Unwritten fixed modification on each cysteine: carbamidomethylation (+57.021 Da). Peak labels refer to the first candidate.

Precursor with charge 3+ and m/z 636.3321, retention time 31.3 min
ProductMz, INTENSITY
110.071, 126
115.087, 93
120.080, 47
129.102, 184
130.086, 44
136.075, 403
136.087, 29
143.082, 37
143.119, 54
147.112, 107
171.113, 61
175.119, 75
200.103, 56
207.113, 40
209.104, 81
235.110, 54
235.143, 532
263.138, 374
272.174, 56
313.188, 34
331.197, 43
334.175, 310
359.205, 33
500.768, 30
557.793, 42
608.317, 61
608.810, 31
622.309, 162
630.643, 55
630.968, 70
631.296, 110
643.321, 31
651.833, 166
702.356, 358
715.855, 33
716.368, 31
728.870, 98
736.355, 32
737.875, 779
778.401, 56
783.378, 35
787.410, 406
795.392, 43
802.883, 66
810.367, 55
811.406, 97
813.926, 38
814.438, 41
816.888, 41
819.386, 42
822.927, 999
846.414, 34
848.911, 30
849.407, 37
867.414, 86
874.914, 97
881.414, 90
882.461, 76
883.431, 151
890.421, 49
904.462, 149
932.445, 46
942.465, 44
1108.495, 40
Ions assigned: y15++ at 822.93, y13++ at 737.88, a2 at 235.14, y14++ at 787.41, immonium Y at 136.08, b2 at 263.14, y12++ at 702.36, b3 at 334.18, y11++ at 651.83, y16++ at 904.46, y13-H2O++ at 728.87, y7-NH3 at 882.46, y1 at 175.12, y10++ at 608.32, internal AV at 171.11, y14-H2O++ at 778.40, y2 at 272.17, internal AV-CO at 143.12, b9-NH3 at 890.42, y9++ at 557.79, y15-H2O++ at 813.93, y11-NH3++ at 643.32, y8++ at 500.77
Proposed sequence: VYAVATSTNTPCTRIPR
How sure: 0.99
Could also be: n/a
Modifications: only the fixed ones | Elemental formula: C81H135N25O26S | Monoisotopic mass: 1905.9731 Da | Precursor mass error: +0.7 ppm | Cleavages seen: 11 of 16 | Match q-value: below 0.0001 | Protein match: Cleavage and polyadenylation specificity factor subunit 1 (Cpsf1, Q9EPU4) | Neutral mass: 1905.974 Da | Residues whose order the peaks leave open: T10-I15

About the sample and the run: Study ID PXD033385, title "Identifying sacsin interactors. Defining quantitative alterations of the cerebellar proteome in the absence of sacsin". Species listed for the study: Homo sapiens and Mus musculus. Recorded for this sample: strain: C57BL/6; material: cerebellum; genotype: wild type; extract: whole tissue lysate (8 M urea); method: Orbitrap Exploris 480. Digestion was done with trypsin. Fragmentation = HCD.